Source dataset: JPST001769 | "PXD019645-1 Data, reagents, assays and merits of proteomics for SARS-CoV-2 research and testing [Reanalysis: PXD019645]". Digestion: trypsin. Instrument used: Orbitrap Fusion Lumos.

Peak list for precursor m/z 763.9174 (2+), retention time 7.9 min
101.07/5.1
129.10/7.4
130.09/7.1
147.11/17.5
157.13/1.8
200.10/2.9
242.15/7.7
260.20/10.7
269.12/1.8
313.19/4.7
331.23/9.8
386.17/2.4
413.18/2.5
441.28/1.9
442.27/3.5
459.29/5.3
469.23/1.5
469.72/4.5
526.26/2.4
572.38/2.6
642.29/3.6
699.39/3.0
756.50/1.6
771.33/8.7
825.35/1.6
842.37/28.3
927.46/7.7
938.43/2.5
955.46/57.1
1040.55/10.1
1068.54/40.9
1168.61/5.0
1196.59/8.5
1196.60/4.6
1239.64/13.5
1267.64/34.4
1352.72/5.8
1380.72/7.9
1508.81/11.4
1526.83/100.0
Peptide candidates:
1. ERNQNEALLQAIK [99%]
Chemical formula: C64H111N21O22
Theoretical neutral mass: 1525.8213 Da
Intensity explained: 95%
Measured neutral mass: 1525.820 Da
Marked peaks:
101.07 imm. Q
129.10 y1-H2O
130.09 y1-NH3
147.11 y1
200.10 int(QA)
242.15 int(LQ)
260.20 y2
269.12 b2-NH3
313.19 int(LQA)
331.23 y3
386.17 b6(2+)
413.18 b7-NH3(2+)
441.28 y4-H2O
442.27 y4-NH3
459.29 y4
469.23 b8-H2O(2+)
469.72 b8-NH3(2+)
526.26 b9-NH3(2+)
572.38 y5
642.29 b5
699.39 y12(2+)
756.50 y7
771.33 b6
825.35 b7-NH3
842.37 b7
927.46 a8
938.43 b8-NH3
955.46 b8
1040.55 a9
1068.54 b9
1168.61 a10
1196.60 b10
1239.64 a11
1267.64 b11
1352.72 a12
1380.72 b12
1526.83 p